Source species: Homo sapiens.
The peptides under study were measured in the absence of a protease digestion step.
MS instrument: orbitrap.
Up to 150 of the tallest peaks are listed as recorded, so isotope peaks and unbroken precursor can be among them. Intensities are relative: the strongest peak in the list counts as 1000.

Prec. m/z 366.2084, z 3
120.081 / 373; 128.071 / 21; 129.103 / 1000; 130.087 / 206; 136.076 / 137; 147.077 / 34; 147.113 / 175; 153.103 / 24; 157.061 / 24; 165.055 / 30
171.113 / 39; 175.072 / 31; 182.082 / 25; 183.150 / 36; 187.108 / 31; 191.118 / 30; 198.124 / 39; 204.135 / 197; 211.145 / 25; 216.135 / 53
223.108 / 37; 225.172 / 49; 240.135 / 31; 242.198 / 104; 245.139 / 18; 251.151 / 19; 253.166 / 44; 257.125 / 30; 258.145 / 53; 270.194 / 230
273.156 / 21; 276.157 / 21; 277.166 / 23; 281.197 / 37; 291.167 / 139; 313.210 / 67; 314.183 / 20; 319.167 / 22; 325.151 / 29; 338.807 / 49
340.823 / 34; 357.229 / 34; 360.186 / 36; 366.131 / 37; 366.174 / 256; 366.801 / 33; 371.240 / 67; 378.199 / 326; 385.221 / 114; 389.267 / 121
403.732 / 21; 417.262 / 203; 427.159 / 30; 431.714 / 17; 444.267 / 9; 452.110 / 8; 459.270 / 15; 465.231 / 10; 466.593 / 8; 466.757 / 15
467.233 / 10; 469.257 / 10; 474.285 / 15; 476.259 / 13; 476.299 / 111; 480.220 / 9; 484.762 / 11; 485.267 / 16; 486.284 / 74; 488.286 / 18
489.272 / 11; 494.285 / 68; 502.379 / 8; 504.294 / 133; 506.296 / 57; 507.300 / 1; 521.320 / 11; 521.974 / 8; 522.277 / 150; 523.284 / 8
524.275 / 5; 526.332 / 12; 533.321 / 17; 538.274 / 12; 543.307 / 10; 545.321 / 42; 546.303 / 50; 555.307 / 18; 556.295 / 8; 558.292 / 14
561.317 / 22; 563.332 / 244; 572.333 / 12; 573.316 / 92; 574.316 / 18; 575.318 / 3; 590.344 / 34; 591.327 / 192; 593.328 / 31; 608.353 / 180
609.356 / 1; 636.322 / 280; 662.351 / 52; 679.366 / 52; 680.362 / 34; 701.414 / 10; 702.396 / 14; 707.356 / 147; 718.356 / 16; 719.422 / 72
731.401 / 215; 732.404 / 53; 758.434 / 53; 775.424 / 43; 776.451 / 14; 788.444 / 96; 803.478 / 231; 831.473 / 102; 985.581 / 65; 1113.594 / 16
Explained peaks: y1 = 147.113; y2 = 204.135; y3 = 291.167; y4 = 378.199; y5 = 506.296; y6 = 593.328; b2 = 270.194; b3 = 417.262; b4 = 504.294; b5 = 591.327; b6 = 719.422; b7++ = 403.732; y1-H2O = 129.103; y1-NH3 = 130.087; y2-NH3 = 187.108; y3-H2O = 273.156; y4-H2O = 360.186; y5-H2O = 488.286; y5-NH3 = 489.272; y5-NH3++ = 245.139; y7-H2O = 662.351; b2-NH3 = 253.166; b4-H2O = 486.284; b5-H2O = 573.316; b6-H2O = 701.414; b6-NH3 = 702.396; b7-H2O = 788.444; b9-H2O++ = 466.757; a2 = 242.198; a3 = 389.267; a4 = 476.299; a5 = 563.332; int(SS-CO) = 147.077; int(SS-H2O) = 157.061; int(SS) = 175.072; int(SK-H2O) = 198.124; int(SK) = 216.135; imm(F) = 120.081; y5 isotope = 507.300; b5-H2O isotope = 574.316; b5-H2O 2nd isotope = 575.318
ID: RLFSSKSSGK 0.99
Modifications: none | Precursor mass error: -0.3 ppm | Share of listed intensity explained: 56% | Backbone bonds with an ion: 8 of 9 | Protein's organism: Homo sapiens | Neutral mass: 1095.603 Da